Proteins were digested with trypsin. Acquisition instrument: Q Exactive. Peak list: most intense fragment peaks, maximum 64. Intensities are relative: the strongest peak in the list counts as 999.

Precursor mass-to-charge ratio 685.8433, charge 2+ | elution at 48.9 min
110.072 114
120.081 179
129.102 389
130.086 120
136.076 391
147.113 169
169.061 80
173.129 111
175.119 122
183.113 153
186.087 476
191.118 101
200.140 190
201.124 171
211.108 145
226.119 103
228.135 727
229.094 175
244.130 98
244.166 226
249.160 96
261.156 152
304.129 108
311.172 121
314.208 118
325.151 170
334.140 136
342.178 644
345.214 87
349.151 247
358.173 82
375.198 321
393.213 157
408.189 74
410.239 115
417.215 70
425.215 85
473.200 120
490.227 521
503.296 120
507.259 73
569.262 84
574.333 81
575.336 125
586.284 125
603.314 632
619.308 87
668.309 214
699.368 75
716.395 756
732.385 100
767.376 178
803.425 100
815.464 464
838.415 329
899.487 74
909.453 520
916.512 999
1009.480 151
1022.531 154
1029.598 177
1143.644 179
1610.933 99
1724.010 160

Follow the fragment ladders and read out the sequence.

The precursor's neutral mass is 1369.672 Da, given m/z 685.8433 and charge 2+.

We read the y series from the C-terminus, starting from water plus a proton (19.018):
y1 147.113: +128.095 = K
y2 244.166: +97.053 = P
y3 345.214: +101.048 = T
y5 668.309: +323.095 = tentatively C(+57.02) + Y, order unknown
y6 767.376: +99.067 = V
y7 838.415: +71.039 = A
y8 909.453: +71.038 = A
y9 1022.531: +113.078 = L/I
From the last y ion to the whole peptide (MH+): 348.15 = a stretch of undetermined residues

From a start of one proton (1.007), the b ions read from the N-terminal end:
b2 186.087: +185.080 = tentatively A + N, or G + Q, order unknown
b3 349.151: +163.064 = Y

So far the sequence reads {185.080}YLAAV{323.095}TPK, with masses in place of the unread parts. L is written for L/I.

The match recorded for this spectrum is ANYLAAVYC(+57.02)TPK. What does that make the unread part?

AN weighs 185.080, for the gap of 185.080.
YC(+57.02) weighs 323.094, for the gap of 323.095.
Its calculated mass is 1369.670 Da, and the precursor gives 1369.672.

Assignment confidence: 99%
Interpreted peaks: 909.453 is y8, 186.087 is b2, 136.076 is imm Y, 129.102 is y1-H2O, 838.415 is y7, 349.151 is b3, 244.166 is y2, 668.309 is y5, 767.376 is y6, 147.113 is y1, 1022.531 is y9, 130.086 is y1-NH3, 345.214 is y3, 169.061 is b2-NH3
Probable second peptide in the scan: LNNLTVIIDNNK, 2+, precursor 685.89. Ions: 228.135 is b2, 261.156 is y2, 342.178 is b3, 375.198 is y3, 490.227 is y4, 603.314 is y5, 716.395 is y6, 815.464 is y7, 916.512 is y8, 1029.598 is y9, 1143.644 is y10